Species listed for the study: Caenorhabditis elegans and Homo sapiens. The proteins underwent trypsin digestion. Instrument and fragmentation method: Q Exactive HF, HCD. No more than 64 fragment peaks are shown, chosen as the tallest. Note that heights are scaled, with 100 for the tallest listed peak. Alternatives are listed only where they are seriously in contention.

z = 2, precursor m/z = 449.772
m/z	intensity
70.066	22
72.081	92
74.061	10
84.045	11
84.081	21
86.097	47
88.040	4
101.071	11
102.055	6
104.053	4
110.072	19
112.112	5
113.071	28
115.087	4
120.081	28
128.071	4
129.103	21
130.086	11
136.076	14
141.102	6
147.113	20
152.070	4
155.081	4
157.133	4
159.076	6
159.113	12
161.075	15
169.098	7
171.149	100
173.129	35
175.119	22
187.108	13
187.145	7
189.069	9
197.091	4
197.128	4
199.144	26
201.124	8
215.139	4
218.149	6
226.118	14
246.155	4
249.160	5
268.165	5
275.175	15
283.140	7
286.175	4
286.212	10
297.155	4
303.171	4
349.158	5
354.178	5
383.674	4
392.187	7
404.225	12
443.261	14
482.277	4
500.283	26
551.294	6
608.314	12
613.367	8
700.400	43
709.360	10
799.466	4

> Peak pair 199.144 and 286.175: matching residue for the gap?
The interval measures 87.031 and matches serine (S), residue mass 87.032.

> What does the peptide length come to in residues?
A total of 9 residues.

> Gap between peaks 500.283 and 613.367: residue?
The separation is 113.084, consistent with leucine or isoleucine (L/I) at residue mass 113.084.

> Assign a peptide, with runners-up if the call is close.
1) VVSLGPQAK - confident, 99%

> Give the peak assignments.
  70.07 Imm-P
  72.08 Imm-V
  84.05 Imm-Q-NH3
  84.08 Imm-K-NH3
  86.10 Imm-L/I
  101.07 Imm-Q
  129.10 y1-H2O+
  130.09 y1-NH3+
  147.11 y1+
  155.08 int. GP
  159.11 int. VS-CO
  169.10 int. VS-H2O
  171.15 a2+
  187.11 int. VS
  199.14 b2+
  201.12 y2-NH3+
  218.15 y2+
  226.12 int. PQ
  268.17 b3-H2O+
  283.14 int. GPQ
  286.18 b3+
  297.16 int. PQA
  354.18 int. GPQA
  443.26 y4+
  500.28 y5+
  613.37 y6+
  700.40 y7+
  799.47 y8+

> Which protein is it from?
Small ribosomal subunit protein uS11 (rps-14, P48150, Caenorhabditis elegans), residues 15 to 23.

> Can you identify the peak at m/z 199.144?
At m/z 199.144 the ion is b2+, which denotes the first 2 residues (VV), charge 1+.

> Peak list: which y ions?
y1, y2, y4, y5, y6, y7 and y8.